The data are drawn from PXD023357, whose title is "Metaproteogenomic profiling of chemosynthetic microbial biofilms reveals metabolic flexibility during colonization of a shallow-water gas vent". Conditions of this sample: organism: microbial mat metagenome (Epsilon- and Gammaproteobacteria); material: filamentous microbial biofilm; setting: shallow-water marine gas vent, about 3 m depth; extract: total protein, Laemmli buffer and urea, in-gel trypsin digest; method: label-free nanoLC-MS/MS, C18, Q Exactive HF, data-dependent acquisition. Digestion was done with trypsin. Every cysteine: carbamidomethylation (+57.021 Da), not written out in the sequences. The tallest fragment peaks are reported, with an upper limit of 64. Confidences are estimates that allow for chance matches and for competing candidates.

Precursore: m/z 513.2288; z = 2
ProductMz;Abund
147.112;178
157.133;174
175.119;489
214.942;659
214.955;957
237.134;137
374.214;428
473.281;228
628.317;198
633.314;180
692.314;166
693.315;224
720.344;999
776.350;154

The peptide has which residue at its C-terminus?
Arginine (R).

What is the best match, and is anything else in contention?
#1 TGM[Oxidation]SCVGAAR	99%

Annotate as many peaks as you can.
y(1) = 175.12 | y(4) = 374.21 | y(5) = 473.28 | y(6) = 633.31 | y(7) = 720.34

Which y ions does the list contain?
y1, y4, y5, y6 and y7.